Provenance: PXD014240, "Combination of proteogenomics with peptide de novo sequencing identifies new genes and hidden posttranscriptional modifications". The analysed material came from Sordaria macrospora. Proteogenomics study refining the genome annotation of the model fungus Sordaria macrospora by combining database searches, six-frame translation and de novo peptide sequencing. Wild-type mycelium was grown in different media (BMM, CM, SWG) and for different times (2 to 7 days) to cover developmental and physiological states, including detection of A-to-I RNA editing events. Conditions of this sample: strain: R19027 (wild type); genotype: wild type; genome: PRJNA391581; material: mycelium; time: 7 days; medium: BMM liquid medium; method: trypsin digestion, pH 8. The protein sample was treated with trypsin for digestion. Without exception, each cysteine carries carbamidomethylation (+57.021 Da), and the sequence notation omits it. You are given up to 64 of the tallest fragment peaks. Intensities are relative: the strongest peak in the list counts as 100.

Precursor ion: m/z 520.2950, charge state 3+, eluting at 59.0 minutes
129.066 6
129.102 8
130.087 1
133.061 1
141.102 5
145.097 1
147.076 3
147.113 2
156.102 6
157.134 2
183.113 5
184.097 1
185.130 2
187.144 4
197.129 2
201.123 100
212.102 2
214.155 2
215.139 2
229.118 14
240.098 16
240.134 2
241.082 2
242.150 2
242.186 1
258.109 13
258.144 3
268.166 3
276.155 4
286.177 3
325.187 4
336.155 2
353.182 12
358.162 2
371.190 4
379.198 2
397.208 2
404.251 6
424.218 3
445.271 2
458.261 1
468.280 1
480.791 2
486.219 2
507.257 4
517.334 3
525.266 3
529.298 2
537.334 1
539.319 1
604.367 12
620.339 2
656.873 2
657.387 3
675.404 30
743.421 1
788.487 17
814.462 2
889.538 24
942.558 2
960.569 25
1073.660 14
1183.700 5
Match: DIEQLATIASLKEK (prob. 0.99)
Molecular formula: C68H119N17O24
Calculated monoisotopic mass: 1557.8614 Da
Share of listed intensity explained: 85%
Cleavages seen: 12 of 13
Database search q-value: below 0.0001
From protein: Alpha-mannosidase (SMACR_00353, A0A8S8ZHH8)
Neutral mass: 1557.863 Da
Stretches of unproven order: D1-I2
Assigned peaks:
- 147.113: y1
- 276.155: y2
- 404.251: y3
- 517.334: y4
- 604.367: y5
- 675.404: y6
- 788.487: y7
- 889.538: y8
- 445.271: y8^2+
- 960.569: y9
- 480.791: y9^2+
- 1073.660: y10
- 537.334: y10^2+
- 229.118: b2
- 358.162: b3
- 486.219: b4
- 129.102: y1-H2O
- 130.087: y1-NH3
- 258.144: y2-H2O
- 657.387: y6-H2O
- 942.558: y9-H2O
- 1183.700: y11-H2O
- 656.873: y12-H2O^2+
- 201.123: a2
- 157.134: int LA-CO
- 185.130: int LA
- 187.144: int TI-CO
- 197.129: int TI-H2O
- 214.155: int QL-CO
- 215.139: int TI
- 240.098: int EQ-H2O
- 242.150: int QL
- 242.186: int LK
- 258.109: int EQ
- 268.166: int LAT-H2O
- 286.177: int LAT
- 353.182: int IEQ-H2O
- 371.190: int IEQ
- 458.261: int SLKE